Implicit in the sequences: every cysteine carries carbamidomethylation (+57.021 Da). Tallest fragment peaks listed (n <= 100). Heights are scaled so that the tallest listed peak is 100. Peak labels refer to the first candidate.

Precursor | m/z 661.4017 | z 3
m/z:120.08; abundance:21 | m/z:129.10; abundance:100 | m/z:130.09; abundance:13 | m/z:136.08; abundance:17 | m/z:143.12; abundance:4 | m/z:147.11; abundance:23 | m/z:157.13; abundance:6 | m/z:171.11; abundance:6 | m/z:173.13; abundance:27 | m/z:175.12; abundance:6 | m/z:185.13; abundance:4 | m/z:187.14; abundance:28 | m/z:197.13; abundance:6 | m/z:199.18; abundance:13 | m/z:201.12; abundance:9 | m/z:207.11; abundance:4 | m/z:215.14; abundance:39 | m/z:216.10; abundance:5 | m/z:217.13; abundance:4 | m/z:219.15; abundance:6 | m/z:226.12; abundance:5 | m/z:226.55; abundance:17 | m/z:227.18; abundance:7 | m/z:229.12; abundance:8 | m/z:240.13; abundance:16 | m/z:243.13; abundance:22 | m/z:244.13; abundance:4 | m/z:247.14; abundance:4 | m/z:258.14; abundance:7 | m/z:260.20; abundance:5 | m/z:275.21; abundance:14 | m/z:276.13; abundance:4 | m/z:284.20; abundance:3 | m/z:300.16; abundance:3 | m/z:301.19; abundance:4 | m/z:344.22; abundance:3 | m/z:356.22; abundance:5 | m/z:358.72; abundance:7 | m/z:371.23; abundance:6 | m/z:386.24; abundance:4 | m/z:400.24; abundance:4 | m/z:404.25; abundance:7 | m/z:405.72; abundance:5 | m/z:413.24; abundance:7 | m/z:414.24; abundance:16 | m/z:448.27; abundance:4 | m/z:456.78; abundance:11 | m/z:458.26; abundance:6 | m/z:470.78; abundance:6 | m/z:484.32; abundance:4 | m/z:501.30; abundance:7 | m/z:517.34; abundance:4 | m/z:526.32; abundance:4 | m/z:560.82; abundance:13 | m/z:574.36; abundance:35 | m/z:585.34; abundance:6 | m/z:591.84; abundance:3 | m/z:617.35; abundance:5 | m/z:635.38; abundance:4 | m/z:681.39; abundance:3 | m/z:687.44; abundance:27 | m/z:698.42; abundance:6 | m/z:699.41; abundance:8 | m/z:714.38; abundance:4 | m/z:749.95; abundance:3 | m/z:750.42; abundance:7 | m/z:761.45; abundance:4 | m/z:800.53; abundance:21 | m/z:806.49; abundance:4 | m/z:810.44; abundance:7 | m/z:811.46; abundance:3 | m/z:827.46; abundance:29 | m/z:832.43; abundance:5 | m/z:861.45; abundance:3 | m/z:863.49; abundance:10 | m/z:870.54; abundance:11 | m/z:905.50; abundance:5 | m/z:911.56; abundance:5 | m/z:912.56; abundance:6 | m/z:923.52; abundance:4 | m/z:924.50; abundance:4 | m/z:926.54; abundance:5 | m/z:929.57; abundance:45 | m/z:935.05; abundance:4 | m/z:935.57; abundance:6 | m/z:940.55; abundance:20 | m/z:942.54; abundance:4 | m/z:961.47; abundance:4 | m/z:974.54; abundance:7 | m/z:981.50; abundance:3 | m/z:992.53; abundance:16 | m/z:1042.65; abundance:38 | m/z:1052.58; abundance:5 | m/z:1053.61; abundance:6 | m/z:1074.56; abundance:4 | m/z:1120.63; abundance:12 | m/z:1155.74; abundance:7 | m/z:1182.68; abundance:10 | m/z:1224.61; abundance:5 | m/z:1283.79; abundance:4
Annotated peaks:
* 129.10 = y1-H2O
* 130.09 = y1-NH3
* 143.12 = int. LG-CO
* 147.11 = y1
* 171.11 = int. LG
* 173.13 = int. LS-CO
* 199.18 = int. II-CO
* 201.12 = int. LS
* 215.14 = a2
* 216.10 = int. SQ
* 227.18 = int. II
* 240.13 = int. EK-H2O
* 243.13 = b2
* 258.14 = int. EK
* 275.21 = y2
* 284.20 = int. ILG
* 300.16 = int. GLE
* 344.22 = y6++
* 356.22 = int. IIE
* 371.23 = b3
* 386.24 = y3-H2O
* 404.25 = y3
* 405.72 = b7-NH3++
* 413.24 = int. EILG
* 414.24 = b7++
* 456.78 = y8-NH3++
* 458.26 = int. EKLS
* 470.78 = b8++
* 484.32 = b4
* 517.34 = y4
* 574.36 = y5
* 591.84 = b10++
* 681.39 = b6-H2O
* 687.44 = y6
* 699.41 = b6
* 749.95 = y13++
* 800.53 = y7
* 806.49 = y14++
* 810.44 = b7-NH3
* 827.46 = b7
* 870.54 = y15++
* 911.56 = y8-H2O
* 912.56 = y8-H2O isotope
* 923.52 = b8-NH3
* 926.54 = y16-NH3++
* 929.57 = y8
* 935.05 = y16++
* 940.55 = b8
* 1042.65 = y9
* 1155.74 = y10
* 1182.68 = b10
* 1283.79 = y11
Putative peptide: IEKLSQQIIEILGLEKK (confidence 0.99)
Precursor mass error: +0.5 ppm
Explained intensity: 68%
Protein: Glycine--tRNA ligase beta subunit (glyS, H9UCQ5)
Organism: Fervidobacterium pennivorans
Order not shown by the fragments: S5-Q6

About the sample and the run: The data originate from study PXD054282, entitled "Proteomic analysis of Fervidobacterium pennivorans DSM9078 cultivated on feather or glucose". Organism(s): Fervidobacterium pennivorans DSM 9078. Cleavage enzyme: trypsin. Spectra were acquired on Orbitrap Exploris 480.